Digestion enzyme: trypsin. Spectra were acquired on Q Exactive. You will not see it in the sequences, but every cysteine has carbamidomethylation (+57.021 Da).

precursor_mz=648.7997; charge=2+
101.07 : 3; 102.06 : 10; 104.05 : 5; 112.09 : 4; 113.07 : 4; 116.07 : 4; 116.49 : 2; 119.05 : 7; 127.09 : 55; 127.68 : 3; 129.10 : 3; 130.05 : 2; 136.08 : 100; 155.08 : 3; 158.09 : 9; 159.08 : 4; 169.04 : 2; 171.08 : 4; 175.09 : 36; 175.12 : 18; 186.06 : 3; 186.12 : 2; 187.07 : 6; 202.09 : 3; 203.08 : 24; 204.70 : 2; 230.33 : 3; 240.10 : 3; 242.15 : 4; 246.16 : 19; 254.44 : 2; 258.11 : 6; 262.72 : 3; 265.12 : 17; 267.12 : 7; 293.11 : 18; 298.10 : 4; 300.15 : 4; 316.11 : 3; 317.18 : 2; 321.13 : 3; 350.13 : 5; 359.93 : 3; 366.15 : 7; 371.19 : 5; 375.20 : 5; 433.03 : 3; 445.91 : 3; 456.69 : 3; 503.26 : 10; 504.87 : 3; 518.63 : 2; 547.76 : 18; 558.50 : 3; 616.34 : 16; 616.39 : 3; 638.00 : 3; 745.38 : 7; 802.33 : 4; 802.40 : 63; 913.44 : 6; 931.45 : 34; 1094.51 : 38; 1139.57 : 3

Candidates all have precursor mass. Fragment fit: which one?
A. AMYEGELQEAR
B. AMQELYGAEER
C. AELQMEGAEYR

Which one? A, AMYEGELQEAR. Matched fragment ions of the b and y series: 12 for A, 4 for B and 1 for C.

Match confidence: 99%
Peaks accounted for: immonium Q at 101.07, immonium E at 102.06, immonium M at 104.05, immonium R-NH3 at 112.09, immonium Y at 136.08, y1-NH3 at 158.09, internal-EG-CO at 159.08, a2 at 175.09, y1 at 175.12, internal-EG at 187.07, b2 at 203.08, internal-QE-H2O at 240.10, internal-LQ at 242.15, y2 at 246.16, internal-QE at 258.11, internal-YE-CO at 265.12, internal-YE at 293.11, internal-EGE-H2O at 298.10, internal-GEL at 300.15, internal-EGE at 316.11, internal-YEG at 350.13, b3 at 366.15, internal-ELQ at 371.19, y3 at 375.20, y4 at 503.26, y9++ at 547.76, y5 at 616.34, y6 at 745.38, y7 at 802.40, y8-H2O at 913.44, y8 at 931.45, y9 at 1094.51